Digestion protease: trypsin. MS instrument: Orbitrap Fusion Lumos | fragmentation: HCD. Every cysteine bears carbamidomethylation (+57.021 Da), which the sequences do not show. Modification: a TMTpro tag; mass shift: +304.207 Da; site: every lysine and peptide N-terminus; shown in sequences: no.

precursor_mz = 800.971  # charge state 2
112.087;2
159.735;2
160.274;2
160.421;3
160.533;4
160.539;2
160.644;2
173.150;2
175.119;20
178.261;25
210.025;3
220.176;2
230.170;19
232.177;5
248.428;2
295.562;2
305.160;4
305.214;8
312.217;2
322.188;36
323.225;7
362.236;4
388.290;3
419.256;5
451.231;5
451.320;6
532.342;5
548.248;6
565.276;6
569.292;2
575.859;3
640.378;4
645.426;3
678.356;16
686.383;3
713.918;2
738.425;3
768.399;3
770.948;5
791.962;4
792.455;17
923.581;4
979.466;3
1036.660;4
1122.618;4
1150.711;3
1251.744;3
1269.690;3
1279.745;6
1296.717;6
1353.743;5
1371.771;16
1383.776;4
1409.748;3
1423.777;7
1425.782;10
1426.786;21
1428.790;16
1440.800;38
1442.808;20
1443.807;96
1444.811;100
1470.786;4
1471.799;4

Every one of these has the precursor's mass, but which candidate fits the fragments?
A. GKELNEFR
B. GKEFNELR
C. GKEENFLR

A
b and y ions matched in the spectrum: 13 for A, 5 for B and 5 for C.

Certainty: very strong
What each peak is:
imm R-NH3: 112.09
y1: 175.12
y2-NH3: 305.16
intact tag: 305.21
y2: 322.19
b1: 362.24
y3: 451.23
y4-NH3: 548.25
y4: 565.28
b5 2+: 575.86
b6 2+: 640.38
y5: 678.36
b7 2+: 713.92
precursor-H2O 2+: 791.96
precursor-NH3 2+: 792.46
b3: 923.58
b4: 1036.66
b5: 1150.71
b6: 1279.75